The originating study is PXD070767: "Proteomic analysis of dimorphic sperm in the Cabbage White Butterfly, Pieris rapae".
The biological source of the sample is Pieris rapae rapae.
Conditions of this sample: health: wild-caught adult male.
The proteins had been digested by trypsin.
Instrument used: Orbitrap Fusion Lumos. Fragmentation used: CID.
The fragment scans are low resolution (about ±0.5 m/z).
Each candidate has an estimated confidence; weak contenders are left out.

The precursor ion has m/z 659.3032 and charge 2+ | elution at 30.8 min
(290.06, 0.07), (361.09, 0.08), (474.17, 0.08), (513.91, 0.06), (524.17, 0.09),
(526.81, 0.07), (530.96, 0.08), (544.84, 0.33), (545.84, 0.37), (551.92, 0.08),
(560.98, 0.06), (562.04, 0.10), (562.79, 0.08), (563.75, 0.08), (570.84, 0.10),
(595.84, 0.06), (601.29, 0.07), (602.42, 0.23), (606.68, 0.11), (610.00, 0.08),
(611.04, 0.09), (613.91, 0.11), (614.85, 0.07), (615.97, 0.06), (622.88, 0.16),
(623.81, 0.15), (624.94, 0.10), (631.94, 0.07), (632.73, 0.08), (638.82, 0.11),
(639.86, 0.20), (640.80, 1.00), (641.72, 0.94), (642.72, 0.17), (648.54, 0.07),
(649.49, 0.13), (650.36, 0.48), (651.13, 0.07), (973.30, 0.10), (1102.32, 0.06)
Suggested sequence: NTEDQQQLADR [very high]
Modifications: none
Molecular formula: C51H84N18O23
Monoisotopic mass: 1316.5957 Da
Precursor error: -2.9 ppm
Intensity explained: 18%
Cleavages seen: 5 of 10
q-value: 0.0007
Annotated peaks: 290.06 is y2, 361.09 is y3, 474.17 is y4, 973.30 is y8, 1102.32 is y9, 551.92 is y9²⁺, 602.42 is y5 or y10²⁺, 650.36 is precursor-H2O²⁺